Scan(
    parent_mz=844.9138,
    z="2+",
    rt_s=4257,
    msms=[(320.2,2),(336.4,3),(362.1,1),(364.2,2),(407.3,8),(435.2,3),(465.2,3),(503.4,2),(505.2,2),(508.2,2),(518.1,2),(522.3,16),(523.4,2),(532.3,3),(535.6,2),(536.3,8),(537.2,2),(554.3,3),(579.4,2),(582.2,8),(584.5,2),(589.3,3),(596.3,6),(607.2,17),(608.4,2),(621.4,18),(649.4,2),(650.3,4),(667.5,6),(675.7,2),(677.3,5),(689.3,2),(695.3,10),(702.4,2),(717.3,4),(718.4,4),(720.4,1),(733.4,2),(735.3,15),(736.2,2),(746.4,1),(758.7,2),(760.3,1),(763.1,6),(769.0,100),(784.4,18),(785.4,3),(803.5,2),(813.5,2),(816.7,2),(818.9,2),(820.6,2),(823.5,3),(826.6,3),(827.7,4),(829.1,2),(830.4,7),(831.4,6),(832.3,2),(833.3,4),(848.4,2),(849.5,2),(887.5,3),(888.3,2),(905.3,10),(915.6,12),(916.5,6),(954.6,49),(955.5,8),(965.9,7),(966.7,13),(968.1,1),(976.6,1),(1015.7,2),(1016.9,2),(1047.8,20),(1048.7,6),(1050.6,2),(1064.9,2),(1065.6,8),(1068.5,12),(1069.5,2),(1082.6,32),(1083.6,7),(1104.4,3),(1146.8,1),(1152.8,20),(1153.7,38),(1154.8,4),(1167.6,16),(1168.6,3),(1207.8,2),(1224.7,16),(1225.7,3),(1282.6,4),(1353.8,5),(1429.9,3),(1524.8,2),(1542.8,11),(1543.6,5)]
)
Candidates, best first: {"DGYEAAQIGYVDFIK": "99%"}
Modifications: none
Chemical formula: C78H113N17O25
Calculated mass: 1687.8094 Da
Explained intensity: 54%
Bonds covered: 11 of 14
Protein match: Large ribosomal subunit protein uL3 (rplC, A0A7W7ZA52)
Residues the ladder does not order: D1-Y3, F13-I14
Labelled peaks: y8 (954.6), y10 (1153.7), y9 (1082.6), y6 (784.4), y5 (621.4), b6 (607.2), y4 (522.3), b11 (1167.6), y11 (1224.7), b7 (735.3), b10 (1068.5), b14 (1542.8), b9 (905.3), y8 iso1 (955.5), y3 (407.3), y9-NH3 (1065.6), b5 (536.3), b8-H2O (830.4), y9 iso1 (1083.6), y12 (1353.8), b14 iso1 (1543.6), b12 (1282.6), b7-NH3 (718.4), b7-H2O (717.3), y10 iso1 (1154.8), b11 iso1 (1168.6), y7-H2O (823.5), b6-H2O (589.3), b4 (465.2), y11 iso1 (1225.7), y6 iso1 (785.4), b9-H2O (887.5), b8 (848.4), a5 (508.2), b7 iso1 (736.2), b10 iso1 (1069.5), b5 iso1 (537.2), b6 iso1 (608.4), y4 iso1 (523.4)

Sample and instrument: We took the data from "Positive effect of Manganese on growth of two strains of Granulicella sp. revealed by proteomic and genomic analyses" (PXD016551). Sample from Granulicella sp. Recorded for this sample: strain: WH15; genome: CP042596; material: cells (cytosolic protein extract); time: day 4 of growth; medium: PSYL5 medium. Enzyme used for proteolysis: trypsin. Instrument and fragmentation method: LTQ Orbitrap Velos, CID. Expect fragment mass errors of up to 0.5 m/z.